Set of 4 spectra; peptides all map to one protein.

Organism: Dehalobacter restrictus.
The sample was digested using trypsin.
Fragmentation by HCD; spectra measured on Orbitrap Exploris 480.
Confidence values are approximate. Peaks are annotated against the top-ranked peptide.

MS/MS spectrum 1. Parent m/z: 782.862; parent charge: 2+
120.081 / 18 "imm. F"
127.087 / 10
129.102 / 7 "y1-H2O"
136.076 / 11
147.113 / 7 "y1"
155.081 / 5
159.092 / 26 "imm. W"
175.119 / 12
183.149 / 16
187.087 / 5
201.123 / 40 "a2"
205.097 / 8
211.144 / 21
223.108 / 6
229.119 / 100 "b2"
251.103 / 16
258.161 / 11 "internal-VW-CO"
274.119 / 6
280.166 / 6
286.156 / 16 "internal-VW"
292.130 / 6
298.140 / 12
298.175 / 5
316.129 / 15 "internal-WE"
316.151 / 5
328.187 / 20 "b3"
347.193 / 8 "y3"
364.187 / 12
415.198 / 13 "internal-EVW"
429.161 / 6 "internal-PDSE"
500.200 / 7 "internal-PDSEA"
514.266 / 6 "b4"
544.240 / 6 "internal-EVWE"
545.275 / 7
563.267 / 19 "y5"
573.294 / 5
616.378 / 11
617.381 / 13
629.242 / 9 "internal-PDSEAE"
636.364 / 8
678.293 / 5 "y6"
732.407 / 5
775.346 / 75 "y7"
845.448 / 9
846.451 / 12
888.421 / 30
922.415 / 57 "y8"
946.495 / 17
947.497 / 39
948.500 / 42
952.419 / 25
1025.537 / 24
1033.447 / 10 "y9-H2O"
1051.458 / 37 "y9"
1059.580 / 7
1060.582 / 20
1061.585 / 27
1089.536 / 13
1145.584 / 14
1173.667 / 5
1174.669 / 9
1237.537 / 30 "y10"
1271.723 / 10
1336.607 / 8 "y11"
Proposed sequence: VEVWEFPDSEAEK
Confidence in the match: 99%
Lower-ranked matches: nothing close

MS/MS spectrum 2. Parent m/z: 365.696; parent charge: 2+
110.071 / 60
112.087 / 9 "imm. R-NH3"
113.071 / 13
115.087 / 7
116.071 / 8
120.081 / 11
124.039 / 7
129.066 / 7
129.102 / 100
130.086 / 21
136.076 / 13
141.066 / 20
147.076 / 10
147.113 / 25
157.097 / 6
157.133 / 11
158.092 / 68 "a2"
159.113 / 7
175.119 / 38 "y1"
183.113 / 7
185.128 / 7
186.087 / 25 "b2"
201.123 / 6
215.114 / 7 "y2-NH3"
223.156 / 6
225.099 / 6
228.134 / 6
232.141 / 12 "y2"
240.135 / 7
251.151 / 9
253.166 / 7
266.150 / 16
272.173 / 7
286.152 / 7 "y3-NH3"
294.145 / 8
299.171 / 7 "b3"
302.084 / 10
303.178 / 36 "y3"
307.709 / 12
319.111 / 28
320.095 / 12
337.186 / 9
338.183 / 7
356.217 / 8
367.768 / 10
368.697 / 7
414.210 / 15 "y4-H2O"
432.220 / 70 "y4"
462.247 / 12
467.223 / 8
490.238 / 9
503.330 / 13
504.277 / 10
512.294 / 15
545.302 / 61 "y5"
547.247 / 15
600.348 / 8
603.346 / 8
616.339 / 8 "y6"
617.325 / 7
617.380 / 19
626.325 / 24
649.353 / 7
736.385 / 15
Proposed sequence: NALEAGR
Confidence in the match: 99%
Lower-ranked matches: nothing close

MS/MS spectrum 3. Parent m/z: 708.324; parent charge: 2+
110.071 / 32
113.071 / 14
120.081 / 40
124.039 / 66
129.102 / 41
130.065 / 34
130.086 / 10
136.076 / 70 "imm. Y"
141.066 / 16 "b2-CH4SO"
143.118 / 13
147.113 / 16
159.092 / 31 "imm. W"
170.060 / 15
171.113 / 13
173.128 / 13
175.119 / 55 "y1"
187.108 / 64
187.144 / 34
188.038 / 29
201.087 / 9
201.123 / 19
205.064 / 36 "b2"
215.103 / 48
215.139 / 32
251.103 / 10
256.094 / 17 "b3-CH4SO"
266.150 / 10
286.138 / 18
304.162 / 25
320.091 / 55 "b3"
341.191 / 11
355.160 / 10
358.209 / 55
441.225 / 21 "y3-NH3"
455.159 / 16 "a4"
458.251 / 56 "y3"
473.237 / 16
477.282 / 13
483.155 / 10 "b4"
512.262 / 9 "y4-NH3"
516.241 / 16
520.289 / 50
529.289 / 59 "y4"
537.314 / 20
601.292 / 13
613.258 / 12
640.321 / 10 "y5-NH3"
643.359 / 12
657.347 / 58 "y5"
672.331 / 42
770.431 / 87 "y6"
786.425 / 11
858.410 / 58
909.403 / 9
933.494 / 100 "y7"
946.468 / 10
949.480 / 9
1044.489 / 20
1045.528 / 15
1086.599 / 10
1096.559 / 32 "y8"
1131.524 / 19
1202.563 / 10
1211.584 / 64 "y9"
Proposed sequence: GM(ox)DYYLQAPWR
Confidence in the match: 99%
Lower-ranked matches: nothing close

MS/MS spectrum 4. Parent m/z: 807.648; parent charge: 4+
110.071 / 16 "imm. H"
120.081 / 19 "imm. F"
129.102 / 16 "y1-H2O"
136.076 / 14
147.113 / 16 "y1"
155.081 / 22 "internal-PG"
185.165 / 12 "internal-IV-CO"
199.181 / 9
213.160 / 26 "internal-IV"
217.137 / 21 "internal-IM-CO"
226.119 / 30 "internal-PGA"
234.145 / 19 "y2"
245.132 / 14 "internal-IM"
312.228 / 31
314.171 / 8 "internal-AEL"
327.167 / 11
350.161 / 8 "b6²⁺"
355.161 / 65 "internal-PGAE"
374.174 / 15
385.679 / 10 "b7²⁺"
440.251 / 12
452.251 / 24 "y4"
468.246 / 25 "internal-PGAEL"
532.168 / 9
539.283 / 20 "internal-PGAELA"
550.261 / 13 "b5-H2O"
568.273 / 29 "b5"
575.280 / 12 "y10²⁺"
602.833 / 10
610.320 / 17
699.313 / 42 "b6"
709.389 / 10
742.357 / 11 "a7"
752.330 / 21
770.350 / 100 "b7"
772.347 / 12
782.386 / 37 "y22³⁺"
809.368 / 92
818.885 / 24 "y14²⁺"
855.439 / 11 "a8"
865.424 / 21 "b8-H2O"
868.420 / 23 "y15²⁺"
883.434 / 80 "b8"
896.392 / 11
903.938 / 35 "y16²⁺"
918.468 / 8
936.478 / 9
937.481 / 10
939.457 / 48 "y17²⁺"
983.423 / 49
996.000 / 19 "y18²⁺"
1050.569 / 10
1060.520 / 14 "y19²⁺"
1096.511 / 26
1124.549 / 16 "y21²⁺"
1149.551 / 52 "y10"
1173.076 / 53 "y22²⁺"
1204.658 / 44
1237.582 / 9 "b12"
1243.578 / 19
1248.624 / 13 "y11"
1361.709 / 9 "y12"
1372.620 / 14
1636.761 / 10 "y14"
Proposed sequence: HTESIMAIPGAELAAVC(cam)DIVPERAEDFASK
Confidence in the match: 99%
Lower-ranked matches: nothing close

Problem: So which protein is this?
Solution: Gfo/Idh/MocA family oxidoreductase (GQ588_13370, A0A857DLT1).

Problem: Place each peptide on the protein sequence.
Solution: HTESIMAIPGAELAAVCDIVPERAEDFASK (20-49), NALEAGR (137-143), GMDYYLQAPWR (159-169), VEVWEFPDSEAEK (265-277).

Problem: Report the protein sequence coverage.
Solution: That is 61 of 347 residues, so 18%.